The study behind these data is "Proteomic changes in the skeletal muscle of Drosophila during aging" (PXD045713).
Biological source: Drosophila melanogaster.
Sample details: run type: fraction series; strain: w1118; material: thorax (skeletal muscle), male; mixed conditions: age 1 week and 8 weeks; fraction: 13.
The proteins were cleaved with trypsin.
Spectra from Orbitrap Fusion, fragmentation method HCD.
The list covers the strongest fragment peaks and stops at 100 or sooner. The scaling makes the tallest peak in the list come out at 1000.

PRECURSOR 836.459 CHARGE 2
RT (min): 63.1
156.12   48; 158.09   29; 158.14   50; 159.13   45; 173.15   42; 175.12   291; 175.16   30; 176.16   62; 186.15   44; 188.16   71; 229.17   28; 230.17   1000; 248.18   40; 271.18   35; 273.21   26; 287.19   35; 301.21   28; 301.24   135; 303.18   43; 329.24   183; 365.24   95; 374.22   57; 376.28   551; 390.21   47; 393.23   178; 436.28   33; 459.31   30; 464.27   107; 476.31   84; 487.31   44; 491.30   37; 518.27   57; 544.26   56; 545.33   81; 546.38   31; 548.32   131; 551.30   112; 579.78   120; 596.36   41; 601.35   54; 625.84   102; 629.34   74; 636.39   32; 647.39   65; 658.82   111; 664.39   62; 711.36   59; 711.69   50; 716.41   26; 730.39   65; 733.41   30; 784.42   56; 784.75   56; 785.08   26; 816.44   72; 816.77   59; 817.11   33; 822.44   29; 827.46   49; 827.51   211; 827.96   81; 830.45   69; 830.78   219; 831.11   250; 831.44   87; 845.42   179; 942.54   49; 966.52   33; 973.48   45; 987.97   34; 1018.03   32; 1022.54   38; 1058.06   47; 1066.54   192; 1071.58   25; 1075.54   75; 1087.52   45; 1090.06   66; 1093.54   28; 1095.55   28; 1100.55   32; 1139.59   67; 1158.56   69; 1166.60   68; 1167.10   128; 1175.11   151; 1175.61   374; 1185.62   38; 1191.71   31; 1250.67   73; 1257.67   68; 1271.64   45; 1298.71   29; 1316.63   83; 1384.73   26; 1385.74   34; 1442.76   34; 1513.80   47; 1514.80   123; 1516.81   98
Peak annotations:
y_1 175.12
y_7 827.51
y_8 942.54
y_9 1071.58
y_10 1185.62
y_11 1298.71
y_12 1385.74
b_1 287.19
b_2 374.22
b_3 487.31
b_4 601.35
b_5 730.39
b_6 845.42
b_7 973.48
b_8 1087.52
b_9 1158.56
b_10 1271.64
b_11 1384.73
y_1-NH3 158.09
y_2-NH3 271.18
a_3 459.31
parent-H2O++ 827.46
parent-NH3++ 827.96
cleaved tag 230.17
Interpretation: [+229.1629]-GSLNEDQNALLLR [highly likely, 90%]
Molecular formula: C68[13C]4H123N20[15N]O24; Monoisotopic mass: 1670.9154 Da; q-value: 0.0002; Taxon: Drosophila melanogaster